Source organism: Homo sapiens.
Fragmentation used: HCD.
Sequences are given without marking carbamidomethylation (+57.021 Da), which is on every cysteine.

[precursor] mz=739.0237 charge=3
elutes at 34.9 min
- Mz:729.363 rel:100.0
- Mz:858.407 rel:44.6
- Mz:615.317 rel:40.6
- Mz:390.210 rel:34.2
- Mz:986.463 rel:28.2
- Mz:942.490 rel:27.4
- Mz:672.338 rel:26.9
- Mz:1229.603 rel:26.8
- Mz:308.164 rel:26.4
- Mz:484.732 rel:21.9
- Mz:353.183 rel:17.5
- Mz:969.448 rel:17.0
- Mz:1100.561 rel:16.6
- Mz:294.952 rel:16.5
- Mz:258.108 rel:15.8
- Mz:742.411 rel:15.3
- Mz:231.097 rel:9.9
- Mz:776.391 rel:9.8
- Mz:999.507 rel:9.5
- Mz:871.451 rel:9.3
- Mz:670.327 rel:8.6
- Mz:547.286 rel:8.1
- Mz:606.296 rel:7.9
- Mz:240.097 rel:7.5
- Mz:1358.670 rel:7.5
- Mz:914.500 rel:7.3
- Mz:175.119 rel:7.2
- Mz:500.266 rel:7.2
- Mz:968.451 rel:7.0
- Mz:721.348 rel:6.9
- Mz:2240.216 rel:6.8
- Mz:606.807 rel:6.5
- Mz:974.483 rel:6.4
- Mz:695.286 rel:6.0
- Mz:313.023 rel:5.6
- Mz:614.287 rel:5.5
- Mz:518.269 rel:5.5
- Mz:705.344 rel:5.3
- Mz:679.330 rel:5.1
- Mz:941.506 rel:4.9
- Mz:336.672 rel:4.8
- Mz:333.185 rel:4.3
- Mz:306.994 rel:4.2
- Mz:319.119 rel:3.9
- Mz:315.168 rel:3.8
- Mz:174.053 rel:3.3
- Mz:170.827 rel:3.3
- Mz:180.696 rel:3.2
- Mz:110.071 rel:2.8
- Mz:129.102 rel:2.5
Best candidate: TELRIEEAGTEQEGGPQGGTR (prob. 99%)
PTMs: none
Taxon: Homo sapiens
Measured neutral mass: 2214.049 Da
Fragment ions: 729.363 [y8]; 858.407 [y9]; 615.317 [y6]; 390.210 [y4]; 986.463 [y10]; 942.490 [b8]; 672.338 [y7]; 1229.603 [b11]; 308.164 [y6^2+]; 484.732 [y10-H2O^2+]; 969.448 [y10-NH3]; 1100.561 [b10]; 258.108 [internal-EQ]; 742.411 [b6]; 231.097 [b2]; 999.507 [b9]; 871.451 [b7]; 670.327 [b12-H2O^2+]; 606.296 [b11-H2O^2+]; 240.097 [internal-EQ-H2O]; 914.500 [a8]; 175.119 [y1]; 500.266 [b9^2+]; 968.451 [y10-H2O]; 518.269 [y5]; 705.344 [y20^3+]; 679.330 [b12^2+]; 336.672 [y7^2+]; 333.185 [y3]